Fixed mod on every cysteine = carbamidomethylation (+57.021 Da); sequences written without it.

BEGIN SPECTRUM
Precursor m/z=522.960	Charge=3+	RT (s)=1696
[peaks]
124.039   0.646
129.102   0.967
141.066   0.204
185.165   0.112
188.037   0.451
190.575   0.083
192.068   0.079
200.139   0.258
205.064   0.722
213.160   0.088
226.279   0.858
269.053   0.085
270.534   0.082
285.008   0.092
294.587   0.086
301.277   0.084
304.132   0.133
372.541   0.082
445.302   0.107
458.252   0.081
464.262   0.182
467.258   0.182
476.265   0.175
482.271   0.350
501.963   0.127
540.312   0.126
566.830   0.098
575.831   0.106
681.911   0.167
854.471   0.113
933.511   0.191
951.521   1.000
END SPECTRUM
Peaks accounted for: 482.27: y4, 854.47: y8, 951.52: y9 +P, 476.27: y9 2+, 540.31: y10 2+ +K, 575.83: y11 2+ +A, 681.91: y13 2+ +VI, 205.06: b2 +GM(+15.99), 304.13: b3 +V, 129.10: y1-H2O, 464.26: y4-H2O, 933.51: y9-H2O, 467.26: y9-H2O 2+, 566.83: y11-H2O 2+, 141.07: b2-CH4SO, 185.17: int VI-CO, 200.14: int AK, 213.16: int VI
Putative IDs: {"GM(+15.99)VIAKPGTITPHTK": "99%"}
Chemical formula: C69H119N19O20S | Calculated monoisotopic mass: 1565.8599 Da | Matched intensity: 64% | Bond coverage: 7 of 14 | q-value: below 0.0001

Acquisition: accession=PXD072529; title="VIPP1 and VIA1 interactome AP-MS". Species listed for the study: Synechocystis sp. PCC 6803 and Chlamydomonas reinhardtii. Conditions of this sample: extract: co-immunoprecipitation eluate, in-gel trypsin digest. The protease here was trypsin. Fragmentation | HCD.